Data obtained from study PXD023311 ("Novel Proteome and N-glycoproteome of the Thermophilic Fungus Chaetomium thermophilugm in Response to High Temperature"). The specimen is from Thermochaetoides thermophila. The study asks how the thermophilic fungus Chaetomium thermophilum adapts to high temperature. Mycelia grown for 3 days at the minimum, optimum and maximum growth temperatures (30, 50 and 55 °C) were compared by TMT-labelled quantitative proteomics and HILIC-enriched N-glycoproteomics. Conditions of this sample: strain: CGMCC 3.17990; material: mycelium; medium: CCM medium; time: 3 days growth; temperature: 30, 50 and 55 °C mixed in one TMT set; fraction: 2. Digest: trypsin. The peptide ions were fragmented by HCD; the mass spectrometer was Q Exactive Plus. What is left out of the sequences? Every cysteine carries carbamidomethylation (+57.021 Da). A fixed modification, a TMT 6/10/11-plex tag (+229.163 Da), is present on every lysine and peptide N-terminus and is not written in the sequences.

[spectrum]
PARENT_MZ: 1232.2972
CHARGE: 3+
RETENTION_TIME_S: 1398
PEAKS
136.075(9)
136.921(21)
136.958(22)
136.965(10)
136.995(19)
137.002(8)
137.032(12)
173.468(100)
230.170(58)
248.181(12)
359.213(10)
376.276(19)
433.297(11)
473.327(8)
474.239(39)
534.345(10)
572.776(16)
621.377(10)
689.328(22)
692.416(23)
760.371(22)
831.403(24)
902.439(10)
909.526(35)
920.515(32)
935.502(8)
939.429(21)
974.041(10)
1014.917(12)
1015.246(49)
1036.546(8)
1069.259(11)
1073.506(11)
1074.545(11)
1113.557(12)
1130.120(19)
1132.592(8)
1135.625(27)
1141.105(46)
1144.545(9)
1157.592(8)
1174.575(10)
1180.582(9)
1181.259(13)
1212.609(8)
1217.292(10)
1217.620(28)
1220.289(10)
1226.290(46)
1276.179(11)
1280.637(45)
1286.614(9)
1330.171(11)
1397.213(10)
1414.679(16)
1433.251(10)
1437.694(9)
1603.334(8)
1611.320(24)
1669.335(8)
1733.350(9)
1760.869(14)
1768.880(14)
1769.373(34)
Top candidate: EDSGAAAAGNAAAQPQSEPLKDVTNEASTGK plus a sodium ion in place of a proton (+21.982 Da), site not determined
ID confidence: very likely
Source protein: RRM domain-containing protein (CTHT_0034440, G0S6C7)
Taxon: Chaetomium thermophilum
Ions assigned:
mz,ion
376.276,y1
433.297,y2
534.345,y3
621.377,y4
692.416,y5
935.502,y7
1036.546,y8
1135.625,y9
909.526,y13^2
1141.105,y17^2
1276.179,y20^2
1397.213,y23^2
1611.320,y29^2
1074.545,y29^3
359.213,b1
474.239,b2
689.328,b5
760.371,b6
831.403,b7
902.439,b8
1073.506,b10
1144.545,b11
1286.614,b13
1414.679,b14
1280.637,b22^2
1330.171,b23^2
1132.592,y17-NH3^2
1226.290,parent-H2O^3
230.170,whole tag